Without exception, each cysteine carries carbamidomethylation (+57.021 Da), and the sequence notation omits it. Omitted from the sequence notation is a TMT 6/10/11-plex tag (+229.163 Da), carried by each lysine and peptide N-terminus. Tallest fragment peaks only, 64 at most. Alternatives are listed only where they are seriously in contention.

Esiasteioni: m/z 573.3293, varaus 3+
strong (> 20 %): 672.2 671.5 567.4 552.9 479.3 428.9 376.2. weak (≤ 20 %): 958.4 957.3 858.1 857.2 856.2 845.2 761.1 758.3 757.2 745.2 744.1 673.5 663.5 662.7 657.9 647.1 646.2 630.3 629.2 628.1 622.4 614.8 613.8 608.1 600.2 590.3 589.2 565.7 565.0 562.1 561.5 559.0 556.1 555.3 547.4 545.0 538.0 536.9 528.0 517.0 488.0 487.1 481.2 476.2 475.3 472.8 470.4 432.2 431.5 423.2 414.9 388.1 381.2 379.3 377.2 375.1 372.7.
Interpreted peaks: 376.2 -> y1 +K | 475.3 -> y2 +V | 589.2 -> y3 +N | 646.2 -> y4 +G | 761.1 -> y5 +D | 481.2 -> y7++ +VT | 757.2 -> b5 | 856.2 -> b6 +V | 428.9 -> b6++ | 479.3 -> b7++ +T | 565.0 -> b9++ +DG | 622.4 -> b10++ +N | 672.2 -> b11++ +V | 629.2 -> y4-NH3 | 567.4 -> precursor-H2O+++ | 377.2 -> y1 13C | 476.2 -> y2 13C | 590.3 -> y3 13C | 630.3 -> y4-NH3 13C | 647.1 -> y4 13C | 758.3 -> b5 13C | 857.2 -> b6 13C
What it could be:
* GDLLEVTDGNVK [0.99]
Modified residues: only the fixed ones
Chemical formula: C69[13C]8H130N16[15N]2O25
Theoretical neutral mass: 1716.9664 Da
Precursor error: -0.2 ppm
Matched intensity: 60%
Source protein: N-alpha-acetyltransferase 25, NatB auxiliary subunit (Naa25, Q8BWZ3)
Residues: 821-832
Organism: Mus musculus
Observed mass: 1716.966 Da
Order not shown by the fragments: G1-E5

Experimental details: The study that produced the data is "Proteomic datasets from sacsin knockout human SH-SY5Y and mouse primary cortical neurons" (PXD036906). The sample is from Mus musculus. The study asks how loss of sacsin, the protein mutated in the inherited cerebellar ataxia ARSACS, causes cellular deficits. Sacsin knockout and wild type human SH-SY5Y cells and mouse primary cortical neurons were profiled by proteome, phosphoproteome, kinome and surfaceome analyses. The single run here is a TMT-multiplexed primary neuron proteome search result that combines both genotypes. Protease: trypsin. The data were collected using CID fragmentation. Expect fragment mass errors of up to 0.5 m/z.